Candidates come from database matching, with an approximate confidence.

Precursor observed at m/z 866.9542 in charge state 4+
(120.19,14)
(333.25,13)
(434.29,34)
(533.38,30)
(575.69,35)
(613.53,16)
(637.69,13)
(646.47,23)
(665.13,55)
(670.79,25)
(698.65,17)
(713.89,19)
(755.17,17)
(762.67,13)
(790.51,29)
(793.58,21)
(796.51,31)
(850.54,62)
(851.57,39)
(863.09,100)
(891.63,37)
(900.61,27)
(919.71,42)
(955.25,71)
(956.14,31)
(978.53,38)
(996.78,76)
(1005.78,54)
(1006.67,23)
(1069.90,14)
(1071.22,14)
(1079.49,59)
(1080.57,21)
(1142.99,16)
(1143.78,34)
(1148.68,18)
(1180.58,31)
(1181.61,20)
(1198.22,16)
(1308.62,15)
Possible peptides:
#1 RGPESLPVGHHDIITDIATFQTTQGFIVTASR (99%)
Matched intensity: 75%
Bond coverage: 14 of 31
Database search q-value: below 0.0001
Precursor neutral mass: 3463.788 Da
Order not shown by the fragments: R1-I13, T15-D16, F20-Q21, A30-R32
What each peak is: 120.19 Imm-F, 333.25 y(3), 434.29 y(4), 533.38 y(5), 575.69 b(16)+++, 613.53 b(17)+++, 646.47 y(6), 670.79 b(19)+++, 698.65 b(13)++, 755.17 b(14)++, 762.67 b(21)+++, 793.58 y(7), 796.51 b(22)+++ or b(15)-H2O++, 850.54 y(8), 851.57 y(8) isotope, 863.09 b(16)++, 891.63 b(25)+++, 919.71 b(17)++, 955.25 b(18)++, 978.53 y(9), 996.78 b(19)-H2O++, 1005.78 b(19)++, 1079.49 y(10) or b(20)++, 1142.99 b(21)++, 1180.58 y(11), 1181.61 y(11) isotope, 1308.62 y(12) or b(24)++

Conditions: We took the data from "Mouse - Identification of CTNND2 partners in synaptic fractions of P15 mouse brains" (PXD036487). The sample comes from Mus musculus. The study seeks binding partners of the synaptic protein CTNND2 (delta-catenin) in developing synapses. Synaptic membrane fractions from postnatal day 15 mouse brains were immunoprecipitated with an anti-CTNND2 antibody or control rabbit IgG, and the bound proteins were identified by LC-MS/MS. The sample: strain: Swiss; material: brain synaptic membrane fraction; time: postnatal day 15. Enzyme: trypsin. Instrument: Orbitrap Fusion, HCD. Fragment m/z values are accurate only to about 0.5.